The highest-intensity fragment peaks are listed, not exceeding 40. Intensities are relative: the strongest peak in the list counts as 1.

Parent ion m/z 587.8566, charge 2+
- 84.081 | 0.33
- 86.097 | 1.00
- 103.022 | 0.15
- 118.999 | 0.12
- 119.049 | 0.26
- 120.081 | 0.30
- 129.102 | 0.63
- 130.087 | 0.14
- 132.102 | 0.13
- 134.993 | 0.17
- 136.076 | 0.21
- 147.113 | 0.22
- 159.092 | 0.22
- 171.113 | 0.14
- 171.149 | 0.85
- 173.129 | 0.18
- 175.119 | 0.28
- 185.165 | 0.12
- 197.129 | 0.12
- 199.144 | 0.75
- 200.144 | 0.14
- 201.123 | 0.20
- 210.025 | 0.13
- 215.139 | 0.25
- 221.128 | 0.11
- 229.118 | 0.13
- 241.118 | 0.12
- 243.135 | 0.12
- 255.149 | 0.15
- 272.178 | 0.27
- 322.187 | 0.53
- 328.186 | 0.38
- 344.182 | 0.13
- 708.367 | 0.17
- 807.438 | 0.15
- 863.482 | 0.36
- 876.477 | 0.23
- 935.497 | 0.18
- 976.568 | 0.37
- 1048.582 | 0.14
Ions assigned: y1 (147.113), y9 (863.482), y10 (976.568), b2 (199.144), y1-18 (129.102), y1-17 (130.087), a2 (171.149), Imm-K-17 (84.081), Imm-L/I (86.097)
Proposed sequence: VVLGGTSILSTK, 90%
Error: +1.5 ppm
Cleavages seen: 3 of 11
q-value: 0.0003
Organism: Saccharomyces cerevisiae
Order taken from the database: G4-T11

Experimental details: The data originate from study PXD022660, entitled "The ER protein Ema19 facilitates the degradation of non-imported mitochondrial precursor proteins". The study's record names Chlamydomonas reinhardtii and Saccharomyces cerevisiae. Experimental condition: material: cell lysate; medium: full medium with 2% glucose; extract: GFP-Trap co-immunoprecipitation, on-bead tryptic digest. Digestion of the proteins employed trypsin. The mass spectrometer was Q Exactive HF. Fragment peaks have been charge-reduced to 1+ wherever their charge could be determined.